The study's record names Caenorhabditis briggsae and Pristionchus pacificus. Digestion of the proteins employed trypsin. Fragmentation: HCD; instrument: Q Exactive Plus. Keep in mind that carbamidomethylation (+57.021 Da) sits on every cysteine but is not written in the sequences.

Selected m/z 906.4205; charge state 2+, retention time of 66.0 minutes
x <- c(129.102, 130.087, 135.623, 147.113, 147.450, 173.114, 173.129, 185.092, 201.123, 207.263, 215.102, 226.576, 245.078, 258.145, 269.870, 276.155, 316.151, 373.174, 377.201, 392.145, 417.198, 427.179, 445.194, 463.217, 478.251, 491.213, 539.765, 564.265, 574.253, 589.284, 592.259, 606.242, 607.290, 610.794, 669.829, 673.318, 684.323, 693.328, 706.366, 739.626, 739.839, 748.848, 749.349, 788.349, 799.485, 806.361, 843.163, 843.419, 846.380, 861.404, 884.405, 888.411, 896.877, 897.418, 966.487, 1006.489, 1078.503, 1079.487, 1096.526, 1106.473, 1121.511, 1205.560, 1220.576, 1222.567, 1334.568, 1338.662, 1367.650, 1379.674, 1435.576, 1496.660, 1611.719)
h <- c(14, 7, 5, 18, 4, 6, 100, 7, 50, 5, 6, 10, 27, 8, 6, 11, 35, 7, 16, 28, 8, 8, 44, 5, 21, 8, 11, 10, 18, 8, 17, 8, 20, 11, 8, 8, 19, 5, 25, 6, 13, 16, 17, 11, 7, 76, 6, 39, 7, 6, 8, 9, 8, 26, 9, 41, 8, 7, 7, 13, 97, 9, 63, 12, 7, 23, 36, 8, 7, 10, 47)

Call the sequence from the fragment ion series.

The precursor appears at m/z 906.4205 with charge 2+; its neutral mass is 1810.826 Da.

From the C-terminus, the y series, with water plus one proton (19.018) as its origin:
y1 147.113: +128.095 = K
y2 276.155: +129.042 = E
y3 377.201: +101.046 = T
y4 478.251: +101.050 = T
y5 607.290: +129.039 = E
y6 706.366: +99.076 = V
y7 843.419: +137.053 = H
y8 1006.489: +163.070 = Y
y9 1121.511: +115.022 = D
y10 1220.576: +99.065 = V
y11 1367.650: +147.074 = F
y13 1611.719: +244.069 = a gap (could be D + E, or M(+15.99) + P, in either order)
Spacing between the final y ion and MH+: 200.11 = a gap (could be L/I + S, or T + V, in either order)

Reading from the N-terminal end, the b series starts at a proton (1.007):
b2 201.123: +200.116 = a gap (could be L/I + S, or T + V, in either order)
b3 316.151: +115.028 = D
b4 445.194: +129.043 = E
b5 592.259: +147.065 = F
b7 806.361: +214.102 = a gap (could be D + V, in either order)
b9 1106.473: +300.112 = a gap (could be H + Y, or N + W, in either order)
b10 1205.560: +99.087 = V

Sequence with mass gaps: <200.116>DEFVDYHVETTEK.

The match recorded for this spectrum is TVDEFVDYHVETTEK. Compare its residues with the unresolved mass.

200.116 = TV (calculated 200.116)
The peptide's calculated mass is 1810.826 Da.

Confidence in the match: confident
Fragment matches:
ion	m/z
a2	173.129
y9	1121.511
b7	806.361
y10	1220.576
b2	201.123
y13	1611.719
b4	445.194
y8	1006.489
y7	843.419
y11	1367.650
b3	316.151
int. DEF	392.145
int. DE	245.078
precursor-H2O²⁺	897.418
y6	706.366
y4	478.251
y5	607.290
y11²⁺	684.323
b5-H2O	574.253
y1	147.113
b5	592.259
y12²⁺ iso1	749.349
y12²⁺	748.848
y3	377.201
y1-H2O	129.102
b9	1106.473
y12-H2O²⁺	739.839
y2	276.155
b7-H2O	788.349
y10²⁺	610.794
a5	564.265
b10	1205.560
y2-H2O	258.145
a4	417.198
y5-H2O	589.284
int. VDEF	491.213
b6-H2O	673.318
b4-H2O	427.179
b11	1334.568
y1-NH3	130.087
int. VD	215.102